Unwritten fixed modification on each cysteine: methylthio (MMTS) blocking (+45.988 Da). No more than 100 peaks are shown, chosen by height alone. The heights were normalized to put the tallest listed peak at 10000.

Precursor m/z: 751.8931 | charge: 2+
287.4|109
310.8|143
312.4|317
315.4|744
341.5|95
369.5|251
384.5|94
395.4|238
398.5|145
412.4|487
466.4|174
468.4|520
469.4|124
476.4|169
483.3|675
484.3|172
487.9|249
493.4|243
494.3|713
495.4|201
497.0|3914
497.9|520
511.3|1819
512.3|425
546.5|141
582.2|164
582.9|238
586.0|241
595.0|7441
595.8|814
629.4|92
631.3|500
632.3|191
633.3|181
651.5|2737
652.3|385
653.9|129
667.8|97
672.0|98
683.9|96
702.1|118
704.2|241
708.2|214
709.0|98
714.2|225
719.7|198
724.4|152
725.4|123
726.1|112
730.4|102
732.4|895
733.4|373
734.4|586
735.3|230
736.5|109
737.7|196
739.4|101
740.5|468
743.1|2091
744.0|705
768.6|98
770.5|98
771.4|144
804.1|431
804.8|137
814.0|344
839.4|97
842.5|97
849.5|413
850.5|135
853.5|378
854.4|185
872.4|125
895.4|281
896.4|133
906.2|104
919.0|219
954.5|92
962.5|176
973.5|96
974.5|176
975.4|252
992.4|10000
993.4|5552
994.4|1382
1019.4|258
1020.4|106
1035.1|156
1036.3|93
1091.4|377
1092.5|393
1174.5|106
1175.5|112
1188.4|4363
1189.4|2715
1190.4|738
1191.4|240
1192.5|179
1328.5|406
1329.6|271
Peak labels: b4 at 412.4, y4 at 468.4, y4 iso1 at 469.4, a5 at 483.3, b5-H2O at 493.4, b5-NH3 at 494.3, b5-NH3 iso1 at 495.4, y8++ at 497.0, b5 at 511.3, b5 iso1 at 512.3, y10++ at 595.0, y5 at 631.3, y5 iso1 at 632.3, y11++ at 651.5, y6 at 732.4, y6 iso1 at 733.4, precursor-H2O++ at 743.1, y7 at 895.4, y7 iso1 at 896.4, y8-NH3 at 975.4, y8 at 992.4, y8 iso1 at 993.4, y9 at 1091.4, b10 at 1092.5, y10 at 1188.4, y10 iso1 at 1189.4, b12 at 1328.5, b12 iso1 at 1329.6
Suggested sequence: SNLPVPYTYGVHR [99%]
Mods: none; Elemental formula: C69H103N19O19; Monoisotopic mass: 1501.7678 Da; Error: +2.6 ppm; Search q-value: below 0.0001; Precursor neutral mass: 1501.772 Da; Order taken from the database: S1-N2, V11-H12

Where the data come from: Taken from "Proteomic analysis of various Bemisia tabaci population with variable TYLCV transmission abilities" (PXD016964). Material from Bemisia tabaci was analysed. Recorded for this sample: material: whole adult insects; medium: cotton seedlings. Proteins were digested with trypsin. The peptides were measured on LTQ Orbitrap Velos. MS2 resolution: low (0.5 m/z tolerance).